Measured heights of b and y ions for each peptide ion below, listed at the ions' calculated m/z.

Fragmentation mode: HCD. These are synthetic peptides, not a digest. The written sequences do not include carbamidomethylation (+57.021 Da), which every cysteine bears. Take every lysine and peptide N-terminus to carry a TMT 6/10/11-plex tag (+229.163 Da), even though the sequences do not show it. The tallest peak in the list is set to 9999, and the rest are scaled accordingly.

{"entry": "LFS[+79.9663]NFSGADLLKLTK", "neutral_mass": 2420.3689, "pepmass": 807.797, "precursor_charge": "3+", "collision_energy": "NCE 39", "mz_array": [1503.951,1416.919,1288.860,1173.833,1060.749,947.665,916.492,883.035,826.013,752.479,708.963,680.452,644.934,590.407,587.420,530.878,490.323,477.323,474.336,376.276,343.254], "intensity_array": [600,300,300,500,700,1800,200,800,900,1500,1300,500,1100,4699,9999,1899,3200,4699,2400,4299,8300], "assignment": ["y10","y9","y7","y6","y5","y4","b12++","y12++","y11++","y10++","y9++","y8++","y7++","y3","y6++","y5++","b2","y2","y4++","y1","b1"]}

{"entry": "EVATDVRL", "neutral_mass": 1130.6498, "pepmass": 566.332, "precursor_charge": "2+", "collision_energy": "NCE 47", "mz_array": [773.452,745.393,674.383,630.366,529.318,502.298,458.281,387.271,359.213,288.203,132.102], "intensity_array": [400,6098,300,1100,2900,100,4099,9999,7699,1100,300], "assignment": ["y7","b5","y6","b4","b3","y4","b2","y3","b1","y2","y1"]}

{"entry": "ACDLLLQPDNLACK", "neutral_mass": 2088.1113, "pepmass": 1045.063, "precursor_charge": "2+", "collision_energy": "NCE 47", "mz_array": [915.517,834.471,802.433,689.349,607.344,576.265,536.306,461.238,376.276,301.207], "intensity_array": [200,100,1200,2400,400,9999,900,1100,1200,2500], "assignment": ["b6","y5","b5","b4","y3","b3","y2","b2","y1","b1"]}

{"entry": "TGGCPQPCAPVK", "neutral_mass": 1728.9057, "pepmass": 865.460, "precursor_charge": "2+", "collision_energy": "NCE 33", "mz_array": [1399.702,1354.645,1342.681,1285.659,1158.523,1125.629,1087.486,1028.576,927.456,900.517,830.403,702.344,643.434,643.333,605.291,572.397,563.318,475.344,450.762,445.261,388.239,376.276,331.218], "intensity_array": [500,700,200,300,2500,3401,1200,300,200,9999,8300,300,2500,200,7402,9999,500,300,600,1400,900,5898,1800], "assignment": ["y11","b11","y10","y9","b9","y8","b8","y7","b7","y6","b6","b5","y4","y9++","b4","y3","y8++","y2","y6++","b3","b2","y1","b1"]}

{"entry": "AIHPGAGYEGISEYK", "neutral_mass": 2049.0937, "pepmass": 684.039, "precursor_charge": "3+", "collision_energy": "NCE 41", "mz_array": [1274.647,1217.625,1182.610,1054.562,925.519,868.498,833.483,776.462,755.414,705.424,668.382,591.809,563.298,551.350,539.339,498.777,417.245,414.291,388.734,376.276,353.216,324.705,301.207,276.179], "intensity_array": [100,100,200,400,1300,400,400,300,4099,300,1300,800,600,9999,3401,500,3798,7699,1800,3501,3999,600,4299,2099], "assignment": ["y9","y8","b10","y7","y6","y5","b7","b6","y4","b5","y3","b10++","b9++","b3","y2","b8++","b7++","b2","b6++","y1","b5++","b4++","b1","b3++"]}

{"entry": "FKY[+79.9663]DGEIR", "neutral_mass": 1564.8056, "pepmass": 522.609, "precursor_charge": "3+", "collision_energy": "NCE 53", "mz_array": [589.294,546.780,474.267,417.246,377.239,367.752,288.203,175.119], "intensity_array": [600,1100,5600,500,1500,900,8500,9999], "assignment": ["y5","b4++","y4","y3","b1","b2++","y2","y1"]}

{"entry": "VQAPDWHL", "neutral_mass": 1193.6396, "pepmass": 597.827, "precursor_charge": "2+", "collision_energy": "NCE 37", "mz_array": [926.493,740.414,738.357,667.320,625.387,570.267,532.280,528.334,457.297,455.240,329.239,269.161], "intensity_array": [2400,9999,100,300,100,100,500,4199,3100,1200,2300,6298], "assignment": ["b6","b5","y6","y5","b4","y4","b7++","b3","b2","y3","b1","y2"]}

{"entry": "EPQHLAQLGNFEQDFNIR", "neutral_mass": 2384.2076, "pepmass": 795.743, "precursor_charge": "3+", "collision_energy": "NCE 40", "mz_array": [1551.755,1480.718,1352.659,1239.575,1182.554,1068.511,1033.563,921.442,905.504,834.467,792.400,721.383,664.341,602.338,584.324,549.314,517.285,456.266,453.256,417.737,402.246,361.195,359.213,288.203,175.119], "intensity_array": [400,300,700,1500,400,700,200,700,400,500,900,2600,500,300,9999,2700,1000,700,2099,2500,300,6899,2300,400,1899], "assignment": ["y13","y12","y11","y10","y9","y8","b7","y7","b6","b5","y6","b4","y5","b9++","b3","y4","b7++","b2","b6++","b5++","y3","b4++","b1","y2","y1"]}

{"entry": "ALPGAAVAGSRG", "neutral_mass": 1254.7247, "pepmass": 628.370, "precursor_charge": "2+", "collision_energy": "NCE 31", "mz_array": [1024.599,955.532,937.567,880.545,842.448,809.508,745.395,710.440,639.403,617.337,590.854,568.366,546.299,478.270,447.231,421.728,414.291,376.194,301.207,232.140], "intensity_array": [200,1899,400,700,9999,1000,600,1500,500,400,1800,300,200,200,200,200,9198,300,4899,200], "assignment": ["b10","y11","b9","b8","y10","b7","y9","b6","b5","y7","b11++","b4","y6","y11++","y5","y10++","b2","y4","b1","y2"]}

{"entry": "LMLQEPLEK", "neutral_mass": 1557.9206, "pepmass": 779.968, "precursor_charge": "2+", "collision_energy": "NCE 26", "mz_array": [1216.681,1183.659,1085.640,1054.617,972.556,844.480,715.455,587.379,505.318,474.295,376.276,343.254], "intensity_array": [2900,1400,1800,400,2099,7797,9999,2500,600,2700,2600,2800], "assignment": ["y8","b8","y7","b7","y6","b5","y4","b3","y2","b2","y1","b1"]}

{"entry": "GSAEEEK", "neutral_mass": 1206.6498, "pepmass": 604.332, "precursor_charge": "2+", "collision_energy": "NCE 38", "mz_array": [921.473,834.441,832.389,763.404,703.346,634.361,574.303,505.318,445.261,376.276,374.224,287.192], "intensity_array": [2500,3000,5497,3701,3798,6000,6098,5200,3100,9999,3701,5097], "assignment": ["y6","y5","b6","y4","b5","y3","b4","y2","b3","y1","b2","b1"]}

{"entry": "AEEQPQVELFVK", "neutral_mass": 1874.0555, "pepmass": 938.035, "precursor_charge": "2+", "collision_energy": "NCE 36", "mz_array": [1574.863,1499.794,1445.820,1400.726,1316.778,1253.657,1188.719,1140.573,1091.666,1011.531,963.608,912.462,864.539,784.404,735.497,687.351,622.413,559.292,475.344,430.250,376.276,301.207], "intensity_array": [400,900,500,1400,700,1600,6000,2900,600,1700,1300,2600,2500,500,2600,9999,3200,6098,2700,3000,6098,1999], "assignment": ["y11","b11","y10","b10","y9","b9","y8","b8","y7","b7","y6","b6","y5","b5","y4","b4","y3","b3","y2","b2","y1","b1"]}

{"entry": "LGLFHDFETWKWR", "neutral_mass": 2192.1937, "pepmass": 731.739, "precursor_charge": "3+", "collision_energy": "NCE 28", "mz_array": [1281.694,1134.626,1010.048,925.981,917.009,912.514,840.928,767.394,660.428,641.351,594.816,513.360,503.295,456.761,400.276,343.254,175.119], "intensity_array": [833,833,1666,3332,833,5000,1666,833,2500,9999,833,1666,3332,3332,833,2500,3332], "assignment": ["y7","y6","b12++","y12++","b11++","b6","y10++","y9++","b4","y7++","b8++","b3","y5++","b6++","b2","b1","y1"]}

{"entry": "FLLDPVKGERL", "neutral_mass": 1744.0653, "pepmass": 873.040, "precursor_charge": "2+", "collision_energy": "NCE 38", "mz_array": [1457.877,1368.841,1255.757,1142.673,1027.646,914.555,831.525,729.442,718.434,628.382,603.407,514.327,490.323,474.267,417.246,377.239,288.203,132.102], "intensity_array": [100,200,500,500,8300,2400,400,200,9999,100,1800,4099,4499,800,200,7299,1600,200], "assignment": ["b9","y10","y9","y8","y7","b6","y5","b9++","b4","y9++","b3","y7++","b2","y4","y3","b1","y2","y1"]}